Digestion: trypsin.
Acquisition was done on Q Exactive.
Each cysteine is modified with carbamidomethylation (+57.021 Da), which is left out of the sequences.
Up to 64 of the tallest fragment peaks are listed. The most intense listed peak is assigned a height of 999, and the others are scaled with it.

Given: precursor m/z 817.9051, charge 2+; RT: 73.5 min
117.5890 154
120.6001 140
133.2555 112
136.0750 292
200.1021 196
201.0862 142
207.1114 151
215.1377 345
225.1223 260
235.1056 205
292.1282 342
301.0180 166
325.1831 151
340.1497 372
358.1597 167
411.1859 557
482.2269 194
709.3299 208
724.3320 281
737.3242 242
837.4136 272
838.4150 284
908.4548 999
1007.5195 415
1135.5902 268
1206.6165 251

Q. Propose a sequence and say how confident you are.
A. ELDAAQVALNNFSSR (confidence 99%)

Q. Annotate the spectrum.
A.
* 724.3320 = y6
* 837.4136 = y7
* 908.4548 = y8
* 1007.5195 = y9
* 1135.5902 = y10
* 1206.6165 = y11
* 358.1597 = b3
* 225.1223 = b2-18
* 340.1497 = b3-18
* 411.1859 = b4-18
* 482.2269 = b5-18
* 215.1377 = a2
* 200.1021 = int AQ
* 207.1114 = int FS-28
* 235.1056 = int FS
* 838.4150 = y7 M+1